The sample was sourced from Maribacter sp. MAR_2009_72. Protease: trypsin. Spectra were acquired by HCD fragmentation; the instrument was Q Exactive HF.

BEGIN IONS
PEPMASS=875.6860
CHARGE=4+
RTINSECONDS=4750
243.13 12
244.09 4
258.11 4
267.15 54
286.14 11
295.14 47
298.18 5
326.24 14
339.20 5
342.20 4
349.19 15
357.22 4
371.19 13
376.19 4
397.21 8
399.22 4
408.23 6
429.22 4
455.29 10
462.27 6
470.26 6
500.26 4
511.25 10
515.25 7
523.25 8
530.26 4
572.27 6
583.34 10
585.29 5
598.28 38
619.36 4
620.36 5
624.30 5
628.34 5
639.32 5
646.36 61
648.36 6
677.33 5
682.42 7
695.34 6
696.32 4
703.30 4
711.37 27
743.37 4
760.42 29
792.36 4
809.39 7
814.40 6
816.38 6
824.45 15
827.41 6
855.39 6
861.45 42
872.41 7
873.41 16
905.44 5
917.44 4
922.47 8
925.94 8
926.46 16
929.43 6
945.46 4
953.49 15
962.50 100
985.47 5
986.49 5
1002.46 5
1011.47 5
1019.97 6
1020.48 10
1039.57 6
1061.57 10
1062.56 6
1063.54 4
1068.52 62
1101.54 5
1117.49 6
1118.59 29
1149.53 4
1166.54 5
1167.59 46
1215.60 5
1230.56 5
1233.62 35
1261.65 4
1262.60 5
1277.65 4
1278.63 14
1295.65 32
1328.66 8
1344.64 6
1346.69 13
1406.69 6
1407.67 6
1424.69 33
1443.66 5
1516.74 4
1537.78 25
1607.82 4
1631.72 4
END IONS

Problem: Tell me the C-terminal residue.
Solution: K, lysine.

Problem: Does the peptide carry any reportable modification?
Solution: Yes, oxidation on M17.

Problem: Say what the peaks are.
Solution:
  349.19 y3 +MAK
  462.27 y4 +L
  646.36 y6 +PS
  861.45 y8 +TN
  962.50 y9 +T
  1061.57 y10 +V
  1118.59 y11 +G
  1233.62 y12 +D
  1346.69 y13 +L
  1167.59 y22(2+)
  295.14 b2 +FF
  408.23 b3 +I
  523.25 b4 +D
  624.30 b5 +T
  695.34 b6 +A
  809.39 b7 +N
  922.47 b8 +L
  1166.54 b10 +DE
  925.94 b16(2+)
  628.34 y6-H2O
  743.37 y7-NH3
  1215.60 y12-H2O
  677.33 b6-H2O
  792.36 b7-NH3
  905.44 b8-NH3
  1262.60 b11-NH3
  917.44 b16-NH3(2+)
  267.15 a2
  243.13 int EI
  244.09 int QD
  286.14 int LDG
  298.18 int PSL
  376.19 int FID
  429.22 int PSLM

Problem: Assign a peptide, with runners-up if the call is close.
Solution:
1) FFIDTANLDEIKEAQDM(ox)GVLDGVTTNPSLMAK, high, 90%

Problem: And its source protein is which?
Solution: Probable transaldolase (fsa, A0A223V8K7, Maribacter cobaltidurans), residues 3 to 34.

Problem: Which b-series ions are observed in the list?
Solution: b2, b3, b4, b5, b6, b7, b8, b10 and b16.

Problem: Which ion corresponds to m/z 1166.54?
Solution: Peak m/z 1166.54 -> b10: the first 10 residues (FFIDTANLDE), charge 1+.